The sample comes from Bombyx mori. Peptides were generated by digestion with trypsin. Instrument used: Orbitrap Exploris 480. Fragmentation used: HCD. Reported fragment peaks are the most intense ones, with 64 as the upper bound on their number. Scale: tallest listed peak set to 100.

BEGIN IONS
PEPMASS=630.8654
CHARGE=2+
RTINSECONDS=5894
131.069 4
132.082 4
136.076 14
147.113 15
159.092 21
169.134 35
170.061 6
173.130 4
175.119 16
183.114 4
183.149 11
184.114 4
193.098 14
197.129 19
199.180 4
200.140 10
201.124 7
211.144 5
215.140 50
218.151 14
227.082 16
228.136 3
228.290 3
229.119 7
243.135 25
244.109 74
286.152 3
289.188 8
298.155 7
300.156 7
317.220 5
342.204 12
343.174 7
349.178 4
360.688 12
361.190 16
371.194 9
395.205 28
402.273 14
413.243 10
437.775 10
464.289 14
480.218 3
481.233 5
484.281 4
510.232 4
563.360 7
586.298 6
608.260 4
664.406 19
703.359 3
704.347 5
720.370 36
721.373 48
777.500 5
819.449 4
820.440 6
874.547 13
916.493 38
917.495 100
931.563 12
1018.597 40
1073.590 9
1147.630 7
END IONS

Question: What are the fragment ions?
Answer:
m/z 147.113: y1
m/z 215.140: a2
m/z 243.135: b2
m/z 317.220: y3
m/z 437.775: y8++
m/z 464.289: y4
m/z 563.360: y5
m/z 664.406: y6
m/z 874.547: y8
m/z 931.563: y9
m/z 1018.597: y10

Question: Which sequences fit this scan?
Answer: LESGPITVFGLK
P(correct): 99%
Probably co-isolated: WGVPVPLDGYR (2+, m/z 629.83): y1 175.119, b2 244.109, y3 395.205, y4 510.232, y6 720.370, y8 916.493